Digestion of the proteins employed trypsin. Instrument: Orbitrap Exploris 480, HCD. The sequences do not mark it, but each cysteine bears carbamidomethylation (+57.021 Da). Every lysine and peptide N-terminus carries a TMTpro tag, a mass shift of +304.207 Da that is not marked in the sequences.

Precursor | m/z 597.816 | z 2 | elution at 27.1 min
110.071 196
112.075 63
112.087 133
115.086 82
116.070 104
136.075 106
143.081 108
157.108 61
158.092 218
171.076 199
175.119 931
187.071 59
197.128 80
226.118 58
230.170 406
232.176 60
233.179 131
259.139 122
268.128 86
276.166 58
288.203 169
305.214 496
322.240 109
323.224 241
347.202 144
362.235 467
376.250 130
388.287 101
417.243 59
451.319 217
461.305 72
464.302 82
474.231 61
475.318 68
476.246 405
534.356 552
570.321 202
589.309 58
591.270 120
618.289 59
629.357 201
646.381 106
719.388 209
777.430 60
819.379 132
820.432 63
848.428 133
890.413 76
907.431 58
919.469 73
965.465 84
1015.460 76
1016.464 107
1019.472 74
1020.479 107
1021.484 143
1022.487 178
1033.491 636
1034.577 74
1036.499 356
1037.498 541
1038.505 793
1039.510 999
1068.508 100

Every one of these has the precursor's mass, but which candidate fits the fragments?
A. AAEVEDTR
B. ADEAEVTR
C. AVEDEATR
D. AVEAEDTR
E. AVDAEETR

Choice C, AVEDEATR. b and y ions that find a matching peak: 5 for A, 5 for B, 11 for C, 7 for D and 6 for E.

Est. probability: 99%
Peak labels:
- 112.087: immonium R-17
- 157.108: y1-18
- 158.092: y1-17
- 175.119: y1
- 259.139: y2-17
- 276.166: y2
- 305.214: intact tag
- 347.202: y3
- 376.250: b1
- 475.318: b2
- 476.246: y4
- 591.270: y5
- 719.388: b4
- 819.379: y7
- 820.432: a5
- 848.428: b5
- 919.469: b6